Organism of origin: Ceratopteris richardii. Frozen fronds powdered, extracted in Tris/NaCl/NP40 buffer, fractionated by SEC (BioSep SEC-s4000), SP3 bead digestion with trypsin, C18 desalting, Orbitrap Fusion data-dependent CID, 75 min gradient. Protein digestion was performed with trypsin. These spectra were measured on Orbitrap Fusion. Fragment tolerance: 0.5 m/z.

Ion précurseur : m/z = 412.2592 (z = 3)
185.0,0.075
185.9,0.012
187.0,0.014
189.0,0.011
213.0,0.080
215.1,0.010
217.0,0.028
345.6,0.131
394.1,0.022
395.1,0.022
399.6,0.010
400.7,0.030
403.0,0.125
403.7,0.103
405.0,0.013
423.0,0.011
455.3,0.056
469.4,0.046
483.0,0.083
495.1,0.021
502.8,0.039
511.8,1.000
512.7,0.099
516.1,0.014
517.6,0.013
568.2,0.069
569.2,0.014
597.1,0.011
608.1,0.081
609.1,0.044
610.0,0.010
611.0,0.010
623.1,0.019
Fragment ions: 455.3: y8++; 511.8: y9++; 568.2: y10++; 213.0: b2; 502.8: y9-H2O++
Candidate peptides:
  VILTTHLGRPK (prob. 0.98)
Modified residues: none; Molecular formula: C56H99N17O14; Theoretical neutral mass: 1233.7557 Da; Intensity explained: 54%; Source protein: Phosphoglycerate kinase (KP509_10G078900, A0A8T2TYZ2); Location: 153-163; Protein's organism: Ceratopteris richardii; Observed mass: 1233.756 Da